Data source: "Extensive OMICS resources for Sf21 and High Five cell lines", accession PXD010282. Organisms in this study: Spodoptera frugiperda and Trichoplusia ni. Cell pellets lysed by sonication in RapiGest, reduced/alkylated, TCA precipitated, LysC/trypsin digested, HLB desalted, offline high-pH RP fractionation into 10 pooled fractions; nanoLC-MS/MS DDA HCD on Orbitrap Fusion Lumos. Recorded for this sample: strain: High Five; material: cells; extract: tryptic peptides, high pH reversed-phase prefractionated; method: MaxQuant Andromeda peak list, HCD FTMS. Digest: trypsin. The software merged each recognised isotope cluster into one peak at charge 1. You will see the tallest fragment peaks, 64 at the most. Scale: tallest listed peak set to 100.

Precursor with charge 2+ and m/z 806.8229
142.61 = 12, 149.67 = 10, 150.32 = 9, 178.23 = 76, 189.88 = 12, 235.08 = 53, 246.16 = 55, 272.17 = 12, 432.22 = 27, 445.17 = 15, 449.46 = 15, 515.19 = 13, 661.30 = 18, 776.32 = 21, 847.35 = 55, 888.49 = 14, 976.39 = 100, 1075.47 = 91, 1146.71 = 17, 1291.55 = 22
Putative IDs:
* M(ox)SSSEVEADNDADAR | secure
Modified residues: oxidation on M1
Elemental formula: C60H97N19O31S
Calculated mass: 1611.6319 Da
Explained intensity: 68%
Cleavages seen: 9 of 14
Protein match: GCS light chain (LOC113494198, A0A7E5VIQ1)
Location: 182-196
Observed mass: 1611.631 Da
Explained peaks:
b2: 235.08
y2: 246.16
y4: 432.22
y6: 661.30
y7: 776.32
y8: 847.35
y9: 976.39
y10: 1075.47
y12: 1291.55